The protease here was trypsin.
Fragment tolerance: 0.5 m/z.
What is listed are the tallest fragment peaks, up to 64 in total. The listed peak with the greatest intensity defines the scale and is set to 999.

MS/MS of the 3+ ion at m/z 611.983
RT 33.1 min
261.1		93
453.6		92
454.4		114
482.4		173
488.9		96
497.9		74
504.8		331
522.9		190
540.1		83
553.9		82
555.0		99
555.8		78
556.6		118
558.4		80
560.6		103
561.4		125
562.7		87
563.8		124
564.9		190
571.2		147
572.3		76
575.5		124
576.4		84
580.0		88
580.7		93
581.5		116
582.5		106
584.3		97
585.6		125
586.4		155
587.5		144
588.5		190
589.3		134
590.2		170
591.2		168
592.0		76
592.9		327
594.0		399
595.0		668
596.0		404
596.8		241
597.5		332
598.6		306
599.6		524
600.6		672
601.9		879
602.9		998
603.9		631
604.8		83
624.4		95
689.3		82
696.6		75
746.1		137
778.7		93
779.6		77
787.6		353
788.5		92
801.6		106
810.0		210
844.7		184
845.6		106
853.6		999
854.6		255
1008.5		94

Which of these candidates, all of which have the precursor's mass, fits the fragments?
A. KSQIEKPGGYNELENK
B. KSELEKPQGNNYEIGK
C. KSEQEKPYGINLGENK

A (KSQIEKPGGYNELENK). Matched b and y ion counts: 11 for A, 8 for B and 8 for C.

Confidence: 0.99
Explained peaks: y15^2+ (853.6), b11^2+ (601.9), b14^2+ (787.6), b11-H2O^2+ (592.9), y14^2+ (810.0), b15^2+ or y15-H2O^2+ (844.7), b5 (586.4), y13^2+ or y6 (746.1), y2 (261.1), y12^2+ (689.3), b6-H2O (696.6), y13^3+ (497.9)